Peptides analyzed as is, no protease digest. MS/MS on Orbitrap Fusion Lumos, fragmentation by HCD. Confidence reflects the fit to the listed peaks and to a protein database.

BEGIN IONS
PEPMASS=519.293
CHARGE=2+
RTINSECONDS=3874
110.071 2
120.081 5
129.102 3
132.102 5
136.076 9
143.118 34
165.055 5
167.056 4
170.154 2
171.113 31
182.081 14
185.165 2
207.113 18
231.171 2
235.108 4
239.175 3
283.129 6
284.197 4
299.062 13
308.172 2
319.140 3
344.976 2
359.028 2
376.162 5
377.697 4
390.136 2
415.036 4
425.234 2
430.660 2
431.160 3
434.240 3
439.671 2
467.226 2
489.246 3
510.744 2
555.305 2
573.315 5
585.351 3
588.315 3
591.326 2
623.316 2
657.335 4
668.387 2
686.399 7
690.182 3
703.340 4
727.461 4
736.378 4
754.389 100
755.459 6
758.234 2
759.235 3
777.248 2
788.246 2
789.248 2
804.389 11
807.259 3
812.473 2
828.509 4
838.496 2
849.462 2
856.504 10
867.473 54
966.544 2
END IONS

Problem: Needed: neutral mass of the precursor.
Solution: 1036.571 Da. Working: subtract the proton mass 1.00728 from the m/z, then multiply by 2.

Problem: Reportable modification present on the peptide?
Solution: No modifications to list.

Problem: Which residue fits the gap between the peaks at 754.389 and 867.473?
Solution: It works out to 113.084, which fits leucine or isoleucine (L/I) (residue mass 113.084).

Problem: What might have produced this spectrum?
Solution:
#1 AVLPRAFTY 0.99

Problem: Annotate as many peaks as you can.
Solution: 182.081 y1 +Y, 283.129 y2 +T, 657.335 y5 +RAF, 754.389 y6 +P, 377.697 y6 2+, 867.473 y7 +L, 434.240 y7 2+, 966.544 y8 +V, 171.113 b2 +AV, 284.197 b3 +L, 755.459 b7, 856.504 b8 +T, 736.378 y6-H2O, 849.462 y7-H2O, 425.234 y7-H2O 2+, 838.496 b8-H2O, 143.118 a2, 727.461 a7, 828.509 a8, 573.315 internal PRAFT, 120.081 imm(F), 136.076 imm(Y)
Apparently also in the isolation window: SFTDVIGHY (2+), giving 235.108 b2, 319.140 y2, 376.162 y3, 489.246 y4, 588.315 y5, 703.340 y6, 804.389 y7